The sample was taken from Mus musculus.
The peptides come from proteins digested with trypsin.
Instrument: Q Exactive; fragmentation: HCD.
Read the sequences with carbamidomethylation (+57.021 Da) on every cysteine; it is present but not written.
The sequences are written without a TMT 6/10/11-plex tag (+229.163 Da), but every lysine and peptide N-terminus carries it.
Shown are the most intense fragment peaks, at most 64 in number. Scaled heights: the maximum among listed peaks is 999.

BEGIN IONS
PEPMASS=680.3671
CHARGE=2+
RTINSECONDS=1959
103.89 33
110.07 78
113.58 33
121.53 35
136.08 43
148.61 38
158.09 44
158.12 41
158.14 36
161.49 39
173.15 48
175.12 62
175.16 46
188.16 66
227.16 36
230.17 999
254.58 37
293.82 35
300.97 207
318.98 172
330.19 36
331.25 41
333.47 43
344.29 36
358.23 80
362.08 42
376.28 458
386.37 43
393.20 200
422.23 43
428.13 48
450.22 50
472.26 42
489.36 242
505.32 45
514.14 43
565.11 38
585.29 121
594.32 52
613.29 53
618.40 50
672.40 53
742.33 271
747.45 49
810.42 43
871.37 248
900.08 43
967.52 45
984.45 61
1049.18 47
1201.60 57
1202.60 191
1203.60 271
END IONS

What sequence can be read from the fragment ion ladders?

Given a precursor m/z of 680.3671 and a charge of 2+, the neutral mass equals 1358.720 Da.

The y series goes from the C-terminus, and its starting value is water plus a proton (19.018):
y1 376.28: +357.26 = K(+229.16)
y2 489.36: +113.08 = L/I
y3 618.40: +129.04 = E
y4 747.45: +129.05 = E
y6 967.52: +220.07 = maybe G + Y; order not shown
Beyond the last y ion, up to the whole peptide (MH+): 392.21 = M(+31.99) with the terminal +229.16

Start at 1.007 (a proton) and follow the b series from the N-terminus:
b1 393.20: +392.19 = M(+31.99) with the terminal +229.16
b2 450.22: +57.02 = G
b3 613.29: +163.07 = Y
b4 742.33: +129.04 = E
b5 871.37: +129.04 = E
b6 984.45: +113.08 = L/I
MH+ minus water minus the last b ion: 357.27 = K(+229.16)

The peptide M(diox)GYEELK is the match, with a theoretical mass of 1358.716 Da. Telling L from I takes more than these masses.

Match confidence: 0.90
Identified fragments:
376.28,y1
489.36,y2
618.40,y3
747.45,y4
967.52,y6
393.20,b1
450.22,b2
613.29,b3
742.33,b4
871.37,b5
984.45,b6
422.23,a2
585.29,a3
136.08,imm(Y)
230.17,cleaved tag